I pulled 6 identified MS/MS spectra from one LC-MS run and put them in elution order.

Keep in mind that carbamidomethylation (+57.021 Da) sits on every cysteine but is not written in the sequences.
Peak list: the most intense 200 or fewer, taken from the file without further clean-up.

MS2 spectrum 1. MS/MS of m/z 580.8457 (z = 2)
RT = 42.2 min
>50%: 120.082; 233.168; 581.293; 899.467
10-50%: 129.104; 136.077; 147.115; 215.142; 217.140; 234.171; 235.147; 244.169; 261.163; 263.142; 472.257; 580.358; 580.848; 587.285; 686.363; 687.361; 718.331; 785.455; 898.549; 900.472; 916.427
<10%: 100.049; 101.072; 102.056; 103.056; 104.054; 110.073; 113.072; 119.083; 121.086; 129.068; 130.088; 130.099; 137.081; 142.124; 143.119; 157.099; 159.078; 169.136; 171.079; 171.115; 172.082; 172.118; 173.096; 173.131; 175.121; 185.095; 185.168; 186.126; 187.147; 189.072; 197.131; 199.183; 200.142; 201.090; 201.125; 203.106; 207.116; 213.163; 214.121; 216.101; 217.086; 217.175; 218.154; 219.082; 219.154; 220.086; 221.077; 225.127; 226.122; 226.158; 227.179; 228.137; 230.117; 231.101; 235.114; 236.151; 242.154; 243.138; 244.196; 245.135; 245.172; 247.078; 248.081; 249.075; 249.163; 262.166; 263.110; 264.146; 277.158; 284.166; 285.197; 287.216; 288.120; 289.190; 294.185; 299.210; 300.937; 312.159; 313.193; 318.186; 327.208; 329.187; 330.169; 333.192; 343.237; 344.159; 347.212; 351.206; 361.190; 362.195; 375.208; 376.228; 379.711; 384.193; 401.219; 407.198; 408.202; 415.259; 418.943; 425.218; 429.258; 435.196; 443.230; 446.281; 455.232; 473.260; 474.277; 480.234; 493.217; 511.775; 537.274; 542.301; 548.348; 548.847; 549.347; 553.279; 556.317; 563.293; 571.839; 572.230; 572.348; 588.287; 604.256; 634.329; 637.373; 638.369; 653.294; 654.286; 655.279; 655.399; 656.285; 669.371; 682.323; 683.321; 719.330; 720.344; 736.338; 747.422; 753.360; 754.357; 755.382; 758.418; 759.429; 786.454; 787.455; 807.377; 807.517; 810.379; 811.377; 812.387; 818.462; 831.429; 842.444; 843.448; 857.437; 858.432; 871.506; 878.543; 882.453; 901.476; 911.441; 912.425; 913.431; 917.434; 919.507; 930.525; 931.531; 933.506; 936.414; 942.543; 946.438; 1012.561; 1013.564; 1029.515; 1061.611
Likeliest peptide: VYLVNTQVPK
Posterior probability: 99%
Molecular formula: C54H89N13O15 | Precursor error: +14.4 ppm
Fragment assignments:
- 235.15: a2
- 136.08: Imm-Y
- 263.14: b2
- 244.17: y2
- 785.46: y7
- 898.55: y8
- 580.85: p++
- 129.10: y1-H2O
- 147.12: y1
- 245.17: y2 iso1
- 376.23: b3
- 130.09: y1-NH3
- 786.45: y7 iso1
- 443.23: int. VNTQ
- 344.16: int. NTQ
- 1061.61: y9
- 343.24: y3
- 572.35: y5
- 236.15: a2 iso1
- 327.21: int. LVN
- 226.16: y2-H2O
- 264.15: b2 iso1
- 101.07: Imm-Q
- 137.08: Imm-Y iso1
- 669.37: y6-NH3
- 571.84: p-H2O++
- 329.19: int. TQV
- 787.46: y7 iso2

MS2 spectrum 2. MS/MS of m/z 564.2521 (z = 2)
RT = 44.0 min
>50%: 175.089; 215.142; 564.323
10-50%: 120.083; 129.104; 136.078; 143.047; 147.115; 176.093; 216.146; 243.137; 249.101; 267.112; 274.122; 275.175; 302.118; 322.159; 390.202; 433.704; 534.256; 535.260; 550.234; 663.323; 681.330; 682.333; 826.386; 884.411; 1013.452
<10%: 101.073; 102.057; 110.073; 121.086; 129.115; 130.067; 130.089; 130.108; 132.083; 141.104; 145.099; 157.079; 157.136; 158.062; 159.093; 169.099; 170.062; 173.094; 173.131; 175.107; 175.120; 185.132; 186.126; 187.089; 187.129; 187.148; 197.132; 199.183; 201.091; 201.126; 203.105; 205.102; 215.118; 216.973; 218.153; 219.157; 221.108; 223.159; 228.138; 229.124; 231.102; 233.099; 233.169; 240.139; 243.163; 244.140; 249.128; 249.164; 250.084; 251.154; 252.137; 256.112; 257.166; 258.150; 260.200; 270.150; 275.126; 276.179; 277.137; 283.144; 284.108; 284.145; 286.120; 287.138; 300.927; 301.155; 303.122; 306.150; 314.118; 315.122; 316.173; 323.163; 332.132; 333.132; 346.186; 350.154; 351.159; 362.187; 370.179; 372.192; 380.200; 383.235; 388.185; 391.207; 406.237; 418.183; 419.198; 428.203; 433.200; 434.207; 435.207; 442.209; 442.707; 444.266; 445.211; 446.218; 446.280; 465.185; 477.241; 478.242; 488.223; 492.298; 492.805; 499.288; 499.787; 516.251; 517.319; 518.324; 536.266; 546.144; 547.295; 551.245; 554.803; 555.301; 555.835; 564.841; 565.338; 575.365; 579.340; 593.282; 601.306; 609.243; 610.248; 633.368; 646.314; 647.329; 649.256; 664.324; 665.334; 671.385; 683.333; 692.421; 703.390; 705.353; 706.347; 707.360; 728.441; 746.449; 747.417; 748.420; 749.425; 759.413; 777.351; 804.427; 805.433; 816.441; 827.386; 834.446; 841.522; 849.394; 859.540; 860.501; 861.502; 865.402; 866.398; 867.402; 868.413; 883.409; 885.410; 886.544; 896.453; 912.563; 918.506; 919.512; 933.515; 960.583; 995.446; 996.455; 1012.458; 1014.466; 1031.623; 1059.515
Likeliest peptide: DWYLDCQK
Posterior probability: 99%
Molecular formula: C50H70N12O16S | Precursor error: +12.7 ppm
Fragment assignments:
- 129.10: y1-H2O
- 274.12: a2
- 826.39: y6
- 302.12: b2
- 275.18: y2
- 136.08: Imm-Y
- 663.32: y5
- 267.11: y4-NH3++
- 550.23: y4
- 147.12: y1
- 284.11: b2-H2O
- 435.21: y3
- 130.09: y1-NH3
- 159.09: Imm-W
- 827.39: y6 iso1
- 664.32: y5 iso1
- 276.18: y2 iso1
- 995.45: y7-NH3
- 275.13: a2 iso1
- 101.07: Imm-Q
- 258.15: y2-NH3
- 418.18: y3-NH3
- 465.19: b3
- 996.46: y7-NH3 iso1
- 257.17: y2-H2O
- 303.12: b2 iso1

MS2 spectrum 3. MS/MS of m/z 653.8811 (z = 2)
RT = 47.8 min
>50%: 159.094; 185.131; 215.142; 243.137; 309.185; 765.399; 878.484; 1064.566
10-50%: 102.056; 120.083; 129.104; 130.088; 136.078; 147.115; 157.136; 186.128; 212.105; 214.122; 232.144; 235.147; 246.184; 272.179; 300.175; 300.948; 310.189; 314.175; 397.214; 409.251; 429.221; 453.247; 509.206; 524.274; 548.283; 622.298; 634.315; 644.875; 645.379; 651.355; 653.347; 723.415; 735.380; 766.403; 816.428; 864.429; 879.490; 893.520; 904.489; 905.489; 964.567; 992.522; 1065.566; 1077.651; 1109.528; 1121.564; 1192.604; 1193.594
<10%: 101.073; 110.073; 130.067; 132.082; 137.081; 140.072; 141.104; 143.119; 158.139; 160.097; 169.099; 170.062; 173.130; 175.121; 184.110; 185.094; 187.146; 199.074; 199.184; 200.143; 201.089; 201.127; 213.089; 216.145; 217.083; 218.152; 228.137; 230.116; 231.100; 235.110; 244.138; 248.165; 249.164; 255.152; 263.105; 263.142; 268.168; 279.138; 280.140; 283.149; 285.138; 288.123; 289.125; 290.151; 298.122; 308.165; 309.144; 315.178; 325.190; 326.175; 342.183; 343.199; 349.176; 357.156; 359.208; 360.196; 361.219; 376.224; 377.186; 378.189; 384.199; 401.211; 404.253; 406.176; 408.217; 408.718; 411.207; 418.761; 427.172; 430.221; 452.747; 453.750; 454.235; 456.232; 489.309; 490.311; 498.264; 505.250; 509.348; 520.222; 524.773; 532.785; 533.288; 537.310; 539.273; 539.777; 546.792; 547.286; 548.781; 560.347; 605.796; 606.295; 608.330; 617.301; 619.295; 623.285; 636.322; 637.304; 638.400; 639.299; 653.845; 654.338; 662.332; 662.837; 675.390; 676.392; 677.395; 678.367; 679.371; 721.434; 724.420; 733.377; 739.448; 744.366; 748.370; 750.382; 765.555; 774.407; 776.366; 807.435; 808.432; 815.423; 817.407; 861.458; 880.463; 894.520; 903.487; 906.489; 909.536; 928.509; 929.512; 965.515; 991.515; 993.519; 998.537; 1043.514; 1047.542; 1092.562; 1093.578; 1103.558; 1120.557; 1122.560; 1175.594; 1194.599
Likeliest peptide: QTLAGIYGVSVAK
Posterior probability: 85%
Molecular formula: C59H99N15O18 | Precursor error: +14.1 ppm
Fragment assignments:
- 136.08: Imm-Y
- 147.12: y1
- 129.10: y1-H2O
- 644.88: p-H2O++
- 893.52: y9
- 723.42: y7
- 130.09: y1-NH3
- 964.57: y10
- 453.25: b5-H2O
- 397.21: b4-NH3
- 645.38: p-H2O++ iso1
- 1077.65: y11
- 212.11: b2-H2O
- 325.19: b3-H2O
- 560.35: y6
- 230.12: b2
- 454.24: b5-NH3
- 326.18: b3-NH3
- 894.52: y9 iso1
- 404.25: y4
- 101.07: a1
- 218.15: y2
- 213.09: b2-NH3
- 724.42: y7 iso1
- 201.13: y2-NH3
- 343.20: b3
- 137.08: Imm-Y iso1
- 200.14: y2-H2O
Probably co-isolated: IAESPMWLQTK [z=2] - b2 185.13, y2 248.17, b3 314.18, y3 376.22, b4 401.21, y4 489.31, b5 498.26, y5 675.39, y7 903.49

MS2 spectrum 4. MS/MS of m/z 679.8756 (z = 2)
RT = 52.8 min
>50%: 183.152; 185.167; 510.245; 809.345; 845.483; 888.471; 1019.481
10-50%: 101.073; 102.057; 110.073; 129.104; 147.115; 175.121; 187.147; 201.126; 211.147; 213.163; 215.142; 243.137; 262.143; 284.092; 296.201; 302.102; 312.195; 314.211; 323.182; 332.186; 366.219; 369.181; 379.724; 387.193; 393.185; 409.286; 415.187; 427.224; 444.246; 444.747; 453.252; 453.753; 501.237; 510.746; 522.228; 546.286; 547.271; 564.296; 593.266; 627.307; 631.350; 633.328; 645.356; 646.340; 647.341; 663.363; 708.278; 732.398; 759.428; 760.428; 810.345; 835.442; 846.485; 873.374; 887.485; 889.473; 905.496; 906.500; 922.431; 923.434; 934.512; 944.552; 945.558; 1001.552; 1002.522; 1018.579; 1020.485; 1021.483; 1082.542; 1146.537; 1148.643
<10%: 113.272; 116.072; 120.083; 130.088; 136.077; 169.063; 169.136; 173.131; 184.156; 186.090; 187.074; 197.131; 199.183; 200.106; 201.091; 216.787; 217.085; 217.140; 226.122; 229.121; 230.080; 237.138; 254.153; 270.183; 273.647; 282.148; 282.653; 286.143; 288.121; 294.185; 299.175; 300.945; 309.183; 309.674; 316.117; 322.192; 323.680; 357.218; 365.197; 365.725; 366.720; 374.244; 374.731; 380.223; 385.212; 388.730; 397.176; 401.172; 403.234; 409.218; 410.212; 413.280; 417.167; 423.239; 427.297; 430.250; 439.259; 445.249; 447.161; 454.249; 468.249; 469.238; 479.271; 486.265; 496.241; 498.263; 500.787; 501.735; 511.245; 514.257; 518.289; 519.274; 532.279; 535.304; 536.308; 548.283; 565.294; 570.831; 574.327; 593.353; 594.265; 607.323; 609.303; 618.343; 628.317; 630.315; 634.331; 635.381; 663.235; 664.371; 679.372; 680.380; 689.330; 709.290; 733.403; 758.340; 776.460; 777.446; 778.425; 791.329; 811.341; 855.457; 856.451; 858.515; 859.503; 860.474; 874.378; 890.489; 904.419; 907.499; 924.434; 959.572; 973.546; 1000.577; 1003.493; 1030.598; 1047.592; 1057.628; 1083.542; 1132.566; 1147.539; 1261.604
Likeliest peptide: EGDIVIVTELDR
Posterior probability: 90%
Molecular formula: C58H99N15O22 | Precursor error: +20.4 ppm
Fragment assignments:
- 845.48: y7
- 732.40: y6
- 944.55: y8
- 302.10: b3
- 633.33: y5
- 846.49: y7 iso1
- 175.12: y1
- 284.09: b3-H2O
- 387.19: a4
- 102.06: a1
- 415.19: b4
- 945.56: y8 iso1
- 397.18: b4-H2O
- 733.40: y6 iso1
- 514.26: b5
- 496.24: b5-H2O
- 486.27: a5
- 634.33: y5 iso1
- 1057.63: y9
- 187.07: b2
- 169.06: b2-H2O
- 403.23: y3
- 532.28: y4
Probably co-isolated: QGIQHVIEIPLTDAEMDK [z=3] - y1 147.12, b2 186.09, y2 262.14, b3 299.18, y3 393.19, y4 522.23, b5 564.30, y5 593.27, b6 663.36, y7 809.35, b8 905.50, y8 922.43, b9 1018.58, y9 1019.48, y10 1132.57

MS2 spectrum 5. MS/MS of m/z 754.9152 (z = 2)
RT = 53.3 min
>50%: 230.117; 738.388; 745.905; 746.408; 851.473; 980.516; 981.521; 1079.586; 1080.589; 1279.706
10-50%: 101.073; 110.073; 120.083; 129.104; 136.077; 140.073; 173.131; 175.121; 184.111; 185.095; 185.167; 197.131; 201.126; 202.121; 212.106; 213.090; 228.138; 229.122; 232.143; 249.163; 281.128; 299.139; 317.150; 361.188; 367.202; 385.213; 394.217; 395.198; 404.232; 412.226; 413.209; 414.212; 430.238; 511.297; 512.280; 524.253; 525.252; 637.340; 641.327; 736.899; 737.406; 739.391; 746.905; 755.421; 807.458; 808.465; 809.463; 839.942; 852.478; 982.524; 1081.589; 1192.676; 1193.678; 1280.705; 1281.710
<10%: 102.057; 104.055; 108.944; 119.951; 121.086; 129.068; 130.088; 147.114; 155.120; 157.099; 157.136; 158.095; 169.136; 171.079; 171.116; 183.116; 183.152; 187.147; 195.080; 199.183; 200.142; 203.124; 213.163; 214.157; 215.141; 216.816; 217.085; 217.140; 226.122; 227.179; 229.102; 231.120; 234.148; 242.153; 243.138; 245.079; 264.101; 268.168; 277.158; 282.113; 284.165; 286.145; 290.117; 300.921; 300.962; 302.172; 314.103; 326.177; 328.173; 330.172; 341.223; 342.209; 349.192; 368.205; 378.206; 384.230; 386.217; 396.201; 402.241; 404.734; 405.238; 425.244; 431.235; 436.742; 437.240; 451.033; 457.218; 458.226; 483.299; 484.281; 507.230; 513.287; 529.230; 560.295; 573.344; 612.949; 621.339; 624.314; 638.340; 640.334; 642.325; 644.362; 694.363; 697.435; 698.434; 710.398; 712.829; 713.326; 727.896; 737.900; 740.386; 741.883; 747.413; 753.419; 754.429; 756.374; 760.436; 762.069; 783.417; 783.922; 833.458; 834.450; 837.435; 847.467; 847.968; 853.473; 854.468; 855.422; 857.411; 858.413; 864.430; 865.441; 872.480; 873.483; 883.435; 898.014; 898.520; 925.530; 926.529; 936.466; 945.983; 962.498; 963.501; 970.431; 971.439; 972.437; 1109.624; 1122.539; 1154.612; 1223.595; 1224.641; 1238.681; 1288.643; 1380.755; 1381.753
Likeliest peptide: QTSIVELTIYEGR
Posterior probability: 99%
Molecular formula: C66H109N17O23 | Precursor error: +18.3 ppm
Fragment assignments:
- 980.52: y8
- 1079.59: y9
- 746.41: p-H2O++ iso1
- 745.91: p-H2O++
- 1080.59: y9 iso1
- 738.39: y6
- 851.47: y7
- 981.52: y8 iso1
- 1279.71: y11
- 230.12: b2
- 413.21: b4-NH3
- 524.25: y4
- 1280.71: y11 iso1
- 232.14: y2
- 212.11: b2-H2O
- 299.14: b3-H2O
- 637.34: y5
- 412.23: b4-H2O
- 852.48: y7 iso1
- 512.28: b5-NH3
- 746.91: p-H2O++ iso2
- 739.39: y6 iso1
- 202.12: a2
- 201.13: int. SI
- 1192.68: y10
- 101.07: a1
- 229.12: int. VE
- 213.09: b2-NH3
- 173.13: int. SI-CO
- 175.12: y1
- 136.08: Imm-Y
- 1081.59: y9 iso2
- 1193.68: y10 iso1
- 197.13: int. LT-H2O
- 249.16: int. IY-CO
- 317.15: b3
- 641.33: b6-NH3
- 511.30: b5-H2O
- 525.25: y4 iso1
- 185.17: int. IV-CO
- 982.52: y8 iso2
- 361.19: y3
- 1281.71: y11 iso2
- 430.24: b4
- 414.21: b4-NH3 iso1
- 872.48: b8
- 638.34: y5 iso1
- 215.14: int. LT
- 277.16: int. IY
- 640.33: b6-H2O
- 642.33: b6-NH3 iso1
- 513.29: b5-NH3 iso1
- 962.50: y8-H2O
- 284.17: int. TSI-H2O
- 873.48: b8 iso1
- 187.15: int. LT-CO
- 231.12: b2 iso1
- 213.16: int. IV
- 342.21: int. IVE
- 963.50: y8-H2O iso1
- 833.46: y7-H2O
- 507.23: y4-NH3
- 1380.76: y12
- 243.14: int. EL
- 102.06: Imm-E
- 402.24: a4
- 183.12: int. SI-H2O
- 158.10: y1-NH3
- 747.41: p-H2O++ iso3
- 302.17: int. TSI
- 203.12: a2 iso1
- 834.45: y7-NH3
- 1381.75: y12 iso1
- 378.21: int. TIY

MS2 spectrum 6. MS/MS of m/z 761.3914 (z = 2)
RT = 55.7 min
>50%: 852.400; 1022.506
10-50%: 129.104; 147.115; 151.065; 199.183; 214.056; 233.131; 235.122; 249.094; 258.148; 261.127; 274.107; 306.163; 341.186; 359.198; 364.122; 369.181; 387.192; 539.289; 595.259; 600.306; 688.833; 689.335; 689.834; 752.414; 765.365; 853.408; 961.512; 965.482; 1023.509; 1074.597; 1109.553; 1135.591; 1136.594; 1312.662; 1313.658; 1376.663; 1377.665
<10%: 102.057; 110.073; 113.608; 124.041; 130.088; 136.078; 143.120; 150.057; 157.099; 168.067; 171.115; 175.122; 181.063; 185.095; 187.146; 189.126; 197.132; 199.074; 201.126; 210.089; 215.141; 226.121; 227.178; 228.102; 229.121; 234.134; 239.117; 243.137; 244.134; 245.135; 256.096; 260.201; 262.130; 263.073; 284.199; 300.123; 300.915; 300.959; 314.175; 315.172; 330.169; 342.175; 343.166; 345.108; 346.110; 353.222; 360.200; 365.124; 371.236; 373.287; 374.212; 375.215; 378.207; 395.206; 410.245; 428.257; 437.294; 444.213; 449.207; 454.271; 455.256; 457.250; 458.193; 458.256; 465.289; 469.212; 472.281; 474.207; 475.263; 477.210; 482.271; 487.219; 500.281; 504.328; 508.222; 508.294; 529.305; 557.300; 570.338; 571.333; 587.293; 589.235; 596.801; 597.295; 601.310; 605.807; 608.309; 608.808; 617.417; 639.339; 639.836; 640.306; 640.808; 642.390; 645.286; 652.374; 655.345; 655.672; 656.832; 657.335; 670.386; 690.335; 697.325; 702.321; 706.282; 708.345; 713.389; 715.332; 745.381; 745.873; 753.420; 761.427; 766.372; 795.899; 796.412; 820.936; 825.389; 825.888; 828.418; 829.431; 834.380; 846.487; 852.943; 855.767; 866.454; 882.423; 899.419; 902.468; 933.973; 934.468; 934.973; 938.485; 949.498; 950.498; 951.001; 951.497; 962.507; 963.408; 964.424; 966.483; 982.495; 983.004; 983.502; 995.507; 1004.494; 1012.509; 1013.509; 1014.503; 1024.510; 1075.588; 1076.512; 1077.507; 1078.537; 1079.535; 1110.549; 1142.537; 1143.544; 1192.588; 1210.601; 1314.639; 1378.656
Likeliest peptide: ESGLLGLSGISSDMR
Posterior probability: 99%
Molecular formula: C62H108N18O24S | Precursor error: +11.7 ppm
Fragment assignments:
- 1022.51: y10
- 852.40: y8
- 1135.59: y11
- 306.16: y2
- 765.37: y7
- 1023.51: y10 iso1
- 274.11: b3
- 369.18: b4-H2O
- 359.20: a4
- 387.19: b4
- 595.26: y5
- 853.41: y8 iso1
- 965.48: y9
- 539.29: b6-H2O
- 1136.59: y11 iso1
- 258.15: int. SGL
- 472.28: a5
- 482.27: b5-H2O
- 256.10: b3-H2O
- 557.30: b6
- 175.12: y1
- 371.24: int. SGLL
- 708.35: y6
- 766.37: y7 iso1
- 500.28: b5
- 966.48: y9 iso1
- 834.38: y8-H2O
- 360.20: a4 iso1
- 284.20: int. GLL
- 652.37: b7-H2O
- 1004.49: y10-H2O
- 102.06: a1
- 199.07: b2-H2O
- 529.31: a6
- 642.39: a7
- 508.22: y4
- 670.39: b7
- 1024.51: y10 iso2
- 315.17: int. GLSG
Probably co-isolated: IITHPNFNGNTLDNDIMLIK [z=3] - y1 147.12, b2 227.18, y2 260.20, y3 373.29, b4 465.29, y4 504.33, y5 617.42, y7 846.49, y8 961.51, y9 1074.60

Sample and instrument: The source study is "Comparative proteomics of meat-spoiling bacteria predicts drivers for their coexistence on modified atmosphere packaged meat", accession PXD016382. Experimental condition: material: bacterial cells; medium: meat simulation medium; time: exponential growth phase. Digestion enzyme: trypsin. Acquisition details: instrument Q Exactive HF-X, fragmentation HCD.